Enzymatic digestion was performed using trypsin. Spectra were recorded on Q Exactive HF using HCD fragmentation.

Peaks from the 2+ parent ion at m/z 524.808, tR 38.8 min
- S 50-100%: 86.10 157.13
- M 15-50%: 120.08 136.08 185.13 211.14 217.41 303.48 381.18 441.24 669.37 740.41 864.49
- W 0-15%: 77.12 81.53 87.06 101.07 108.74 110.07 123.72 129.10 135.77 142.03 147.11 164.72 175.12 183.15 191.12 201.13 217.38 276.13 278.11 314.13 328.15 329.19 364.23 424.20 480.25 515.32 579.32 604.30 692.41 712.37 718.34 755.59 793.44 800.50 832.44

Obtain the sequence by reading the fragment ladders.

The precursor at m/z 524.808 with charge 2+ has a neutral mass of 1047.601 Da.

y ions read from the C-terminal end; the starting point is water plus a proton (19.018):
y1 147.11: +128.09 = K
y3 381.18: +234.07 = a gap, perhaps M(+15.99) + S
y4 480.25: +99.07 = V
y5 579.32: +99.07 = V
y6 692.41: +113.09 = L/I
y7 793.44: +101.03 = T
y8 864.49: +71.05 = A
Difference between MH+ and the last y ion: 184.12 = a gap, perhaps A + L/I

Partial sequence: [184.12 Da]ATLVV[234.07 Da]K. L stands for leucine or isoleucine, which have the same mass.

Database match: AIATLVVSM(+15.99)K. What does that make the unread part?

184.12: AI, 184.121 by calculation
234.07: SM(+15.99), 234.067 by calculation
The peptide's calculated mass is 1047.600 Da.

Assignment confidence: very high, 99%
Ions assigned: 86.10: immonium L/I | 157.13: a2 | 185.13: b2 | 864.49: y8 | 381.18: y3 | 480.25: y4 | 147.11: y1 | 692.41: y6 | 579.32: y5 | 515.32: y5-CH4SO | 793.44: y7 | 129.10: y1-H2O